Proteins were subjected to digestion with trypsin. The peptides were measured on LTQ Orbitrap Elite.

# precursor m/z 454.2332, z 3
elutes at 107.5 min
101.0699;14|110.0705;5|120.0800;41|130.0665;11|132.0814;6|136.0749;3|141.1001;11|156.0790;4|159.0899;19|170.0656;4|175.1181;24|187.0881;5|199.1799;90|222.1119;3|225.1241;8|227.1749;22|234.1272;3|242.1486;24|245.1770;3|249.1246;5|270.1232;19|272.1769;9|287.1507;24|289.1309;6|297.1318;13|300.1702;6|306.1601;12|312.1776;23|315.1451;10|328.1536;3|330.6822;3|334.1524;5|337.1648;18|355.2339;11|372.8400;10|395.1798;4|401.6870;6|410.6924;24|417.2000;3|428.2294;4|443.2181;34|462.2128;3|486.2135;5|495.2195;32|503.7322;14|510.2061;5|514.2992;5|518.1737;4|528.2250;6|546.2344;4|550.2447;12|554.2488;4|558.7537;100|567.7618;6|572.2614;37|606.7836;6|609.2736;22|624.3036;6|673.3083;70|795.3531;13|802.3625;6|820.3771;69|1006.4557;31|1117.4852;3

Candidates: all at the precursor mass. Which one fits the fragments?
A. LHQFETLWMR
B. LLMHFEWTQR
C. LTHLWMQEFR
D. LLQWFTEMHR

Answer: D

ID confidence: near certain, 99%
Fragment assignments: 175.1181 y1; 312.1776 y2; 443.2181 y3; 222.1119 y3(2+); 572.2614 y4; 673.3083 y5; 820.3771 y6; 410.6924 y6(2+); 1006.4557 y7; 503.7322 y7(2+); 567.7618 y8(2+); 624.3036 y9(2+); 227.1749 b2; 355.2339 b3; 554.2488 y4-H2O; 328.1536 y5-H2O(2+); 802.3625 y6-H2O; 401.6870 y6-H2O(2+); 495.2195 y7-NH3(2+); 1117.4852 y8-NH3; 558.7537 y8-H2O(2+); 199.1799 a2; 242.1486 internal LQ; 249.1246 internal FT; 287.1507 internal QW-CO; 306.1601 internal WF-CO; 315.1451 internal QW; 334.1524 internal WF; 428.2294 internal LQW; 462.2128 internal QWF; 101.0699 imm(Q); 110.0705 imm(H); 120.0800 imm(F); 159.0899 imm(W)